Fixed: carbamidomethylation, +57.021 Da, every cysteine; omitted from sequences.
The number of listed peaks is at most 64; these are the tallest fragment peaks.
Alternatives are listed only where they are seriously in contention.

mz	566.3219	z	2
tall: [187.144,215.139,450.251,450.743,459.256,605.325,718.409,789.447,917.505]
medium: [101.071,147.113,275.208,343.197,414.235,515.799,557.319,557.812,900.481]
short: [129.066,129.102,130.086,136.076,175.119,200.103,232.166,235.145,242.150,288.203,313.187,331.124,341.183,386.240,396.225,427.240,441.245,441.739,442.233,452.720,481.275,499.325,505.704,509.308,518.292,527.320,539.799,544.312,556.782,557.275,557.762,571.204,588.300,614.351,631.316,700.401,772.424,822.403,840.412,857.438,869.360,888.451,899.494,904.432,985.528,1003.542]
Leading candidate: TLQALSNEKK
Certainty: high, 99%
Runners-up: none found
Theoretical neutral mass: 1130.6295 Da; Share of listed intensity explained: 93%; Measured neutral mass: 1130.629 Da
Ions assigned:
- Q immonium, 101.071
- y1-H2O, 129.102
- y1-NH3, 130.086
- y1, 147.113
- a2, 187.144
- internal QA, 200.103
- b2, 215.139
- internal LQ, 242.150
- y2, 275.208
- internal LQA, 313.187
- internal SNE, 331.124
- b3, 343.197
- y3-H2O, 386.240
- b4-H2O, 396.225
- b4, 414.235
- y8-H2O++, 450.251
- y8-NH3++, 450.743
- y8++, 459.256
- a5, 499.325
- b5-H2O, 509.308
- y9++, 515.799
- y4, 518.292
- b5, 527.320
- prec-H2O++, 557.319
- prec-NH3++, 557.812
- y5-NH3, 588.300
- y5, 605.325
- b6, 614.351
- y6-H2O, 700.401
- y6, 718.409
- y7-NH3, 772.424
- y7, 789.447
- b8-NH3, 840.412
- b8, 857.438
- y8-H2O, 899.494
- y8-NH3, 900.481
- y8, 917.505
- b9, 985.528

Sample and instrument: The sample: run type: standard. The fragments were produced by HCD. The sample consists of synthetic peptides.